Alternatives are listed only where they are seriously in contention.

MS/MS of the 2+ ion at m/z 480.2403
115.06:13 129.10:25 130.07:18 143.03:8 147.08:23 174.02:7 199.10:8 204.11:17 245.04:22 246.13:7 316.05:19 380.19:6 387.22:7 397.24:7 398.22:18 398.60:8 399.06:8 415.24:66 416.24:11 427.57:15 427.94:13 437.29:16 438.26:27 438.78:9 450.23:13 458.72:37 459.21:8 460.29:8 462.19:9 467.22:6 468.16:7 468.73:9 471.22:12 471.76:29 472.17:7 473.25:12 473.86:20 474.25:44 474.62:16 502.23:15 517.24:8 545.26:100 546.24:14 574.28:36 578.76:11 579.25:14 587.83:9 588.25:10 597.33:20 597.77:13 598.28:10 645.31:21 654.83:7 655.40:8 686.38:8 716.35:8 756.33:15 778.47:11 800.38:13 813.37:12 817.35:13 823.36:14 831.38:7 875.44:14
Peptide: [Carbamyl]-VMRDPNGK 85%
Modified residues: carbamylation on the N-terminus; Chemical formula: C38H66N14O13S; Monoisotopic mass: 958.4654 Da; Explained intensity: 36%; Backbone bonds with an ion: 5 of 7; Source protein: Polyadenylate-binding protein 4 (PABPC4, Q13310); Residues: 222-229
Peak labels: 147.08 y1, 204.11 y2, 415.24 y4, 686.38 y6, 817.35 y7, 143.03 b1, 545.26 b4, 756.33 b6, 813.37 b7, 129.10 y1-H2O, 397.24 y4-H2O, 800.38 y7-NH3, 115.06 a1, 517.24 a4, 471.22 prec-H2O^2, 416.24 y4+i, 546.24 b4+i

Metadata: The sample under study is from Homo sapiens. The proteins had been digested by trypsin. Fragmentation was carried out by HCD, with Orbitrap Fusion Lumos as the instrument. Fragment tolerance: 0.5 m/z.